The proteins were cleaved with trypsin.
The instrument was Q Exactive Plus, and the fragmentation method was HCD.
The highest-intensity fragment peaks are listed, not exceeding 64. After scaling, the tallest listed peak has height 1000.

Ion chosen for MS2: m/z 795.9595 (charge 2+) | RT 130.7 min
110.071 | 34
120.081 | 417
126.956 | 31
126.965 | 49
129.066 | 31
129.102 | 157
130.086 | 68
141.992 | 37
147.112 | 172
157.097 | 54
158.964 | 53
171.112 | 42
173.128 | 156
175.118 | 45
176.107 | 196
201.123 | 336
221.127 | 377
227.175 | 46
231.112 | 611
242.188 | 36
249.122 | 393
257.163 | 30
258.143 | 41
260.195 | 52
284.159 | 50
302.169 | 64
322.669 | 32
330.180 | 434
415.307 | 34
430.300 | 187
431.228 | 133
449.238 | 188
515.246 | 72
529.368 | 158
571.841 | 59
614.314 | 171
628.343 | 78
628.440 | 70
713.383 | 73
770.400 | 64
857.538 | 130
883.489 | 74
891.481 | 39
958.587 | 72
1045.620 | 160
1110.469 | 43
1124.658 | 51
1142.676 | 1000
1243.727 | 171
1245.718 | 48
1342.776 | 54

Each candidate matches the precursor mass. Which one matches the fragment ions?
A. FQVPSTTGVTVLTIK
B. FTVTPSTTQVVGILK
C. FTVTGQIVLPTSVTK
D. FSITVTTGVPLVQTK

B = FTVTPSTTQVVGILK.

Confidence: very strong
Identified fragments:
120.08: F immonium
129.10: y1-H2O
130.09: y1-NH3
147.11: y1
157.10: int. VG
171.11: int. GI
173.13: int. TV-CO
201.12: int. TV
221.13: a2
227.18: int. IL
231.11: b2-H2O
249.12: b2
260.20: y2
284.16: int. TVT-H2O
302.17: int. TVT
330.18: b3-H2O
430.30: y4
431.23: b4-H2O
449.24: b4
515.25: int. PSTTQ
529.37: y5
571.84: y11++
614.31: int. PSTTQV
628.44: y6
857.54: y8
958.59: y9
1045.62: y10
1124.66: y11-H2O
1142.68: y11
1243.73: y12
1342.78: y13